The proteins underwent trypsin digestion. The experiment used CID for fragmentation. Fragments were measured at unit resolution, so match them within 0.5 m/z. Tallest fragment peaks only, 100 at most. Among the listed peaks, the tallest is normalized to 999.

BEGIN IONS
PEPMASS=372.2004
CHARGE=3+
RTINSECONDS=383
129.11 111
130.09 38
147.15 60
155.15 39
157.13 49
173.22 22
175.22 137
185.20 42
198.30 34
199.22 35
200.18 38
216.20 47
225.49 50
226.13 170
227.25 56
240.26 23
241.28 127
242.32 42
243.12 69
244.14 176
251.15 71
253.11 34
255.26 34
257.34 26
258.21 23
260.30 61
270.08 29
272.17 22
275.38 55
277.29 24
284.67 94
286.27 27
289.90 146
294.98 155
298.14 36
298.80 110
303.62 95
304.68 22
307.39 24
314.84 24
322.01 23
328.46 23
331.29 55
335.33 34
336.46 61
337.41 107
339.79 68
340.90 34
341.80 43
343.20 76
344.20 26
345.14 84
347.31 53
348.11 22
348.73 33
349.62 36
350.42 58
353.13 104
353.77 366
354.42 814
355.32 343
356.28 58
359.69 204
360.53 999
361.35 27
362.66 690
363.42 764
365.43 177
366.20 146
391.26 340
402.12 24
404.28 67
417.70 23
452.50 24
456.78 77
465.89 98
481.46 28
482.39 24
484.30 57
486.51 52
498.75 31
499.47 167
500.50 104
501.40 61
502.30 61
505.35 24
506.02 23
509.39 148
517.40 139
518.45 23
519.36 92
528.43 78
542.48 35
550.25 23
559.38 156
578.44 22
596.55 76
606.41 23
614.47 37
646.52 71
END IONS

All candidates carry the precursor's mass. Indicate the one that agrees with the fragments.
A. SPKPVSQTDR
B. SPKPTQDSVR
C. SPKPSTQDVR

Answer: A
b and y ions matched: 17 for A, 7 for B and 8 for C.

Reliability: very high
Fragment matches:
175.22 y1
391.26 y3
519.36 y4
606.41 y5
303.62 y5^2
353.13 y6^2
465.89 y8^2
185.20 b2
509.39 b5
298.80 b6^2
362.66 b7^2